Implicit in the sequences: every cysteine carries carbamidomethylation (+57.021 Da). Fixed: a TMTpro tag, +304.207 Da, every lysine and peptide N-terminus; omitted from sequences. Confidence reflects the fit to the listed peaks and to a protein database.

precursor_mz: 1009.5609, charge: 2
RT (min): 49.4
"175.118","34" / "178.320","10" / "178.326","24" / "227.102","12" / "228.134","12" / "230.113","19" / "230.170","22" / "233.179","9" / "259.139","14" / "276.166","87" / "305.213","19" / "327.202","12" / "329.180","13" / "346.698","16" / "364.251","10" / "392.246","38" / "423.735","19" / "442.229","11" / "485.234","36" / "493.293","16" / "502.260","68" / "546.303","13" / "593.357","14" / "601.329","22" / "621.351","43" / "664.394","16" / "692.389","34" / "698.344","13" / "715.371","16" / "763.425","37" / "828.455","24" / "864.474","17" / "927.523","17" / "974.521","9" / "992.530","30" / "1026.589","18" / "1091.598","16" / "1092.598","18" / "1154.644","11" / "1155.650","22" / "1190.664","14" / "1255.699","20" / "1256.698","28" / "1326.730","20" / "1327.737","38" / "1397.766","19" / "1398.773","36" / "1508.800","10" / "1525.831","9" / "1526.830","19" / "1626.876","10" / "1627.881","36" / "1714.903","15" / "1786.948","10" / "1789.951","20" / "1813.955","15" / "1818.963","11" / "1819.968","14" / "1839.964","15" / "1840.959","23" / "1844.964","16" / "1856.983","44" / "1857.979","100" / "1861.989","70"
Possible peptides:
1. STQAATQVVLNVPETR - almost certain, 99%
Calculated mass: 2017.1129 Da; Precursor mass error: -2.8 ppm; Backbone bonds with an ion: 14 of 15; Measured neutral mass: 2017.107 Da; Residues whose order the peaks leave open: P13-E14
Peak labels: y2 at 276.166, y4 at 502.260, b3 at 621.351, b1 at 392.246, b5 at 763.425, y4-NH3 at 485.234, y1 at 175.118, b4 at 692.389, b7 at 992.530, y11 13C at 1256.698, y7 at 828.455, y5 at 601.329, y12 at 1326.730, y11 at 1255.699, intact tag at 305.213, internal TQ at 230.113, y13 at 1397.766, y9 at 1026.589, b8 13C at 1092.598, b6 at 864.474, y8 at 927.523, y6 at 715.371, b8 at 1091.598, b2 at 493.293, a4 at 664.394, y2-NH3 at 259.139, a3 at 593.357, b9 at 1190.664, y6-NH3 at 698.344, internal TQV at 329.180, internal PE at 227.102, internal QV at 228.134, internal QVV at 327.202, y10 at 1154.644, y15 at 1626.876, y14-NH3 at 1508.800, a1 at 364.251, b7-H2O at 974.521, y14 at 1525.831

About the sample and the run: Sample from Homo sapiens. The peptides result from digestion with trypsin. Note that the data were acquired on Orbitrap Fusion Lumos with HCD fragmentation.